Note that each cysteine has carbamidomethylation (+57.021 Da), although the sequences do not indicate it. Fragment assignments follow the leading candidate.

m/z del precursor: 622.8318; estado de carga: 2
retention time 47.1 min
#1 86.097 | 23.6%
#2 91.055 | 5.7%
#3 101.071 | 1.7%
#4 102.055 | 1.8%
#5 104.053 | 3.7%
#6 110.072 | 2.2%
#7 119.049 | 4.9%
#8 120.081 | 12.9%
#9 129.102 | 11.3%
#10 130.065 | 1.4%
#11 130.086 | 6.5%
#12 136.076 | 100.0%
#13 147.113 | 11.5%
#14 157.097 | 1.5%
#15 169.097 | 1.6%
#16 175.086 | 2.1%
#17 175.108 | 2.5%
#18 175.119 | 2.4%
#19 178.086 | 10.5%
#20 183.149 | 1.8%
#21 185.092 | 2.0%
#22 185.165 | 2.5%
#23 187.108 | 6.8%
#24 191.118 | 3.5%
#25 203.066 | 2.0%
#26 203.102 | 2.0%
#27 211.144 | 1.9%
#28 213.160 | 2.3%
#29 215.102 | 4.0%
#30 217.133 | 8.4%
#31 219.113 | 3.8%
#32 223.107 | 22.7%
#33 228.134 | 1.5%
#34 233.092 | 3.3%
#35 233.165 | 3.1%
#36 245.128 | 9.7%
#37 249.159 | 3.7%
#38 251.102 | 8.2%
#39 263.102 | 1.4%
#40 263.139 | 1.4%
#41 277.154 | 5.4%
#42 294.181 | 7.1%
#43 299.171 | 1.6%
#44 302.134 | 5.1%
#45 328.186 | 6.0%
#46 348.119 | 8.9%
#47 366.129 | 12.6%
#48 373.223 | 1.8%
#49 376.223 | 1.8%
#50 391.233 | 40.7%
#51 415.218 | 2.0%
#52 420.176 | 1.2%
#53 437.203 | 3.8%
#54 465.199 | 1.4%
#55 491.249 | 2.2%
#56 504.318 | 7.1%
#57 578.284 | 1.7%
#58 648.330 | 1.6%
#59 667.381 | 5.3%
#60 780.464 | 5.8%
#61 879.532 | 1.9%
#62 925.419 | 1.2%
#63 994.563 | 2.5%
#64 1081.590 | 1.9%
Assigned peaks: 147.113 = y1; 294.181 = y2; 391.233 = y3; 504.318 = y4; 667.381 = y5; 780.464 = y6; 879.532 = y7; 994.563 = y8; 1081.590 = y9; 251.102 = b2; 366.129 = b3; 465.199 = b4; 578.284 = b5; 129.102 = y1-H2O; 130.086 = y1-NH3; 277.154 = y2-NH3; 373.223 = y3-H2O; 233.092 = b2-H2O; 348.119 = b3-H2O; 223.107 = a2; 437.203 = a4; 183.149 = int. LP-CO; 185.165 = int. VL-CO; 187.108 = int. DV-CO; 203.066 = int. SD; 211.144 = int. LP; 213.160 = int. VL; 215.102 = int. DV; 217.133 = int. PF-CO; 245.128 = int. PF; 302.134 = int. SDV; 328.186 = int. DVL; 376.223 = int. VLY; 415.218 = int. SDVL; 491.249 = int. DVLY; 86.097 = Imm-L/I; 120.081 = Imm-F; 136.076 = Imm-Y
Rank 1: YSDVLYLPFK (confidence 99%)
Modifications: none
Formula: C62H89N11O16
Error: +0.1 ppm
Bond coverage: 9 of 9
Source protein: Bacterial extracellular solute-binding protein (VSAL_II0445, B6ER69)
Residues: 202-211
Order taken from the database: none

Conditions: Sample species: Aliivibrio salmonicida LFI1238. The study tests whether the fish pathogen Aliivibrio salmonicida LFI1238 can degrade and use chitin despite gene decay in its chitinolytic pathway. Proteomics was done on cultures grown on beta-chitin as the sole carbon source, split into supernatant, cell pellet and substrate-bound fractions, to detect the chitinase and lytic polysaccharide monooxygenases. Conditions of this sample: strain: LFI1238; medium: minimal medium with 1% beta-chitin as sole carbon source; time: mid-exponential phase. The protease here was trypsin. The peptide ions were fragmented by HCD; the mass spectrometer was Q Exactive.